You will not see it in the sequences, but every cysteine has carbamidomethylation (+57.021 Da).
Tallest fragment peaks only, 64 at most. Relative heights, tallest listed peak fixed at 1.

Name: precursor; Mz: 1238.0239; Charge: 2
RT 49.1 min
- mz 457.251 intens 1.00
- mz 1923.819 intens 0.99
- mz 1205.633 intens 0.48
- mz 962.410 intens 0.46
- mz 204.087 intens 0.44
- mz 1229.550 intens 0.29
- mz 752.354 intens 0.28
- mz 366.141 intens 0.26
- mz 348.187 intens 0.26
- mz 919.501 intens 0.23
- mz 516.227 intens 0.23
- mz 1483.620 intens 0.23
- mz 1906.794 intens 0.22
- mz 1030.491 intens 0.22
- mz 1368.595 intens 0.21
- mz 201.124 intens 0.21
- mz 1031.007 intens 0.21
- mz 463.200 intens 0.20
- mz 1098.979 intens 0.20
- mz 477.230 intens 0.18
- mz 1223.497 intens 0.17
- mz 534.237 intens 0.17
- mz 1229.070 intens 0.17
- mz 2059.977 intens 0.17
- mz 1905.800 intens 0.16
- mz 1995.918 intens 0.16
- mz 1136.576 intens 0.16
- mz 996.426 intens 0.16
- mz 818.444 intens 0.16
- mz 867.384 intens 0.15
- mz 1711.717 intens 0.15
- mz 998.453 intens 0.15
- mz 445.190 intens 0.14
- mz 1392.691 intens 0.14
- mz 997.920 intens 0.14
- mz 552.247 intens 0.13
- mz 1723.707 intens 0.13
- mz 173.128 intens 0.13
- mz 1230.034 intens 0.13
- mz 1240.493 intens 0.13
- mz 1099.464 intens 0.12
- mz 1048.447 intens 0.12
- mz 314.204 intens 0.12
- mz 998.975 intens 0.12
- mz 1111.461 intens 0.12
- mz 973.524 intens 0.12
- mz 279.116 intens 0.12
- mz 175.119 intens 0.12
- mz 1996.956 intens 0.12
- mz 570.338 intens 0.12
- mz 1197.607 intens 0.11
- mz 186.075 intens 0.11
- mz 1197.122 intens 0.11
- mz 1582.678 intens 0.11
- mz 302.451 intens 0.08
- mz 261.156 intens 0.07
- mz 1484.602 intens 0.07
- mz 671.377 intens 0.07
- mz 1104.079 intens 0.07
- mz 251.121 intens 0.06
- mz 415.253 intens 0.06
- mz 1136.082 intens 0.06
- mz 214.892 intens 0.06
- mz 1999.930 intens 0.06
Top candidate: MFTTAPDQ(deam)VDKEDEDFQESNK
How sure: 98%
Modified residues: deamidation on Q8
Elemental formula: C104H155N25O43S
Monoisotopic mass: 2474.0431 Da
Share of listed intensity explained: 43%
Backbone bonds with an ion: 16 of 20
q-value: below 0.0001
Neutral mass: 2474.033 Da
Ions assigned: {"1923.819": "y16", "962.410": "y16^2+", "752.354": "y6", "348.187": "y3", "1483.620": "y12", "1906.794": "y16-NH3", "1368.595": "y11", "463.200": "b4-H2O", "1098.979": "y19^2+", "477.230": "y4", "534.237": "b5-H2O", "1905.800": "y16-H2O", "996.426": "y8", "867.384": "y7", "1711.717": "y14", "997.920": "y17^2+", "552.247": "b5", "1723.707": "b15", "1240.493": "y10", "1048.447": "y18^2+", "1111.461": "y9", "279.116": "b2", "1582.678": "y13", "261.156": "y2", "251.121": "a2"}

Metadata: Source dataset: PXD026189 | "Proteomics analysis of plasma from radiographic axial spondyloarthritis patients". Taxon: Homo sapiens. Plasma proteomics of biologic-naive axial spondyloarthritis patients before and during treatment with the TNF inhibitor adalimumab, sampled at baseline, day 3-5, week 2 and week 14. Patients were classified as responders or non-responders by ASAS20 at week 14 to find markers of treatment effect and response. Proteins were digested with trypsin. The mass spectrometer used for acquisition was Q Exactive HF.